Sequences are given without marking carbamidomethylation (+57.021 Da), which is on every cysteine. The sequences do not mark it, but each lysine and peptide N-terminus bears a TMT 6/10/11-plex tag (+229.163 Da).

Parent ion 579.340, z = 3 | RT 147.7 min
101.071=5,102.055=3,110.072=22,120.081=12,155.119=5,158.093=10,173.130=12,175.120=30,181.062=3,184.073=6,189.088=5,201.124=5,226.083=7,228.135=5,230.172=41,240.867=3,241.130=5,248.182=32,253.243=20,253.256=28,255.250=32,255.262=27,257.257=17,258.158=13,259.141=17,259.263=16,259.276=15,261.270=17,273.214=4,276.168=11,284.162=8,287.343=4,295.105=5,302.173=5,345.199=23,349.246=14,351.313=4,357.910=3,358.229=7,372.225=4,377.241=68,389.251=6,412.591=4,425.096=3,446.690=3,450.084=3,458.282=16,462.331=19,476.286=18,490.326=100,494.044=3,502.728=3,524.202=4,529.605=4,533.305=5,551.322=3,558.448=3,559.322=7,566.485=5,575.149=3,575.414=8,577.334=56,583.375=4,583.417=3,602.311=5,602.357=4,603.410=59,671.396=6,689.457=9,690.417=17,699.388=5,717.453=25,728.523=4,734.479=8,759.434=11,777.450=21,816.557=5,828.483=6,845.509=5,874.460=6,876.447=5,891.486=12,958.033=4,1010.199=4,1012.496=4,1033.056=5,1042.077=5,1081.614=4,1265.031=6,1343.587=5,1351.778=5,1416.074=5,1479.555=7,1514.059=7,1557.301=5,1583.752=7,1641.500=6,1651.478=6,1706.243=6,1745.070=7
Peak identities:
- 175.12: y1 +R
- 276.17: y2 +T
- 389.25: y3 +L
- 476.29: y4 +S
- 577.33: y5 +T
- 690.42: y6 +L
- 777.45: y7 +S
- 891.49: y8 +N
- 377.24: b1 +F
- 490.33: b2 +I
- 603.41: b3 +L
- 717.45: b4 +N
- 845.51: b5 +Q
- 158.09: y1-NH3
- 258.16: y2-H2O
- 259.14: y2-NH3
- 372.23: y3-NH3
- 559.32: y5-H2O
- 759.43: y7-H2O
- 874.46: y8-NH3
- 828.48: b5-NH3
- 349.25: a1
- 462.33: a2
- 575.41: a3
- 689.46: a4
- 173.13: int(SL-CO)
- 189.09: int(TS)
- 201.12: int(SL)
- 228.14: int(LN)
- 284.16: int(SLT-H2O)
- 302.17: int(SLT)
- 101.07: immonium Q
- 120.08: immonium F
- 230.17: intact tag
Sequence: FILNQNSLTSLTR, 0.99
PTMs: only the fixed ones | Molecular formula: C74[13C]4H131N20[15N]O23 | Calculated mass: 1734.9831 Da | Explained intensity: 56% | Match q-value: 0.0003 | Precursor neutral mass: 1734.998 Da

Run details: The sample originates from Mytilus galloprovincialis. The proteins underwent trypsin digestion. What were the spectra measured on? LTQ Orbitrap Elite.